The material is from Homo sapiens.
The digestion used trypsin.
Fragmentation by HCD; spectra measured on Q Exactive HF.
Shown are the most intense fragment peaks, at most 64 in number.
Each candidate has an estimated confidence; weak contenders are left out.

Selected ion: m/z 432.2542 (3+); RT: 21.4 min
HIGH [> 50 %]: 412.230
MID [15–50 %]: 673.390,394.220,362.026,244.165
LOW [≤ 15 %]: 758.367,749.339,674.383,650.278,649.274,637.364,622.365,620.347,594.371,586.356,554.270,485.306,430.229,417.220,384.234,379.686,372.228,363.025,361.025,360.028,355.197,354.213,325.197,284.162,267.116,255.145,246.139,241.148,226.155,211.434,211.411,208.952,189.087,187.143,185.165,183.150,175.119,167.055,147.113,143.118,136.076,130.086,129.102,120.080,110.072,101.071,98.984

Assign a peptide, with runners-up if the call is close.
RPASPISTIQPK (high, 99%)

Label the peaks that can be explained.
imm. Q at 101.071; y1-H2O at 129.102; y1-NH3 at 130.086; y1 at 147.113; internal-ST at 189.087; y2-H2O at 226.155; y2 at 244.165; b5-H2O(2+) at 246.139; b5(2+) at 255.145; b3 at 325.197; y3-H2O at 354.213; b7(2+) at 355.197; y3 at 372.228; a4 at 384.234; b4-H2O at 394.220; b4 at 412.230; internal-STIQ at 430.229; y4 at 485.306; y5 at 586.356; a6 at 594.371; b6 at 622.365; y6 at 673.390